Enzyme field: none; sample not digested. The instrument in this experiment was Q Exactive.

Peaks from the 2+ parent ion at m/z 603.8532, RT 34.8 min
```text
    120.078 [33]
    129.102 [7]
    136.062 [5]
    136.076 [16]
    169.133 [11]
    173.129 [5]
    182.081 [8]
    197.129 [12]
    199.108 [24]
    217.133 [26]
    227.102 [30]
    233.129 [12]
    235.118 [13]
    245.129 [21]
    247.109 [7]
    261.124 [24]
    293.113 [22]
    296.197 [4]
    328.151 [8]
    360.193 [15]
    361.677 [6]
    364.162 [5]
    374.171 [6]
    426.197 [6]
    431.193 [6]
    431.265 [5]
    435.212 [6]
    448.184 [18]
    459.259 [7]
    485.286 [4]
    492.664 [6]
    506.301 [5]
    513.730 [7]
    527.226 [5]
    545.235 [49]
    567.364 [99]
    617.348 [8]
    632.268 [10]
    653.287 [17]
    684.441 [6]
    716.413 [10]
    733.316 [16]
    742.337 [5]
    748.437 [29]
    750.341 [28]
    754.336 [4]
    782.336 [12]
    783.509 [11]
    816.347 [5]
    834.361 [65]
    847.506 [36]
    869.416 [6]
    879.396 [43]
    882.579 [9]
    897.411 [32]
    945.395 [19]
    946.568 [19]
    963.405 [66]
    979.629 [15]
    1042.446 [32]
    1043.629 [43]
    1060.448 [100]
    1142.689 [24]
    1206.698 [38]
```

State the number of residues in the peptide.
Its length is 11 residues.

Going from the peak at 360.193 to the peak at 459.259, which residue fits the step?
Gap of 99.066 observed, consistent with residue mass 99.068 for valine (V).

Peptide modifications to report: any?
The answer is yes: oxidation on M9.

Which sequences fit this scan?
YPVVGGKKM(+15.99)VL
Confidence: confident

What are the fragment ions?
136.076 -> immonium Y | 233.129 -> a2 | 261.124 -> b2 | 360.193 -> b3 | 431.265 -> a4 | 459.259 -> b4 | 506.301 -> y4 | 684.441 -> y7-CH4SO | 748.437 -> y7 | 783.509 -> y8-CH4SO | 847.506 -> y8 | 882.579 -> y9-CH4SO | 946.568 -> y9 | 979.629 -> y10-CH4SO | 1043.629 -> y10 | 1206.698 -> precursor
Probable second peptide in the scan: FPETTSPHEY, charge 2, m/z 604.27; its peaks: 182.081 -> y1 | 245.129 -> b2 | 374.171 -> b3 | 448.184 -> y3 | 545.235 -> y4 | 632.268 -> y5 | 733.316 -> y6 | 834.361 -> y7 | 897.411 -> b8 | 963.405 -> y8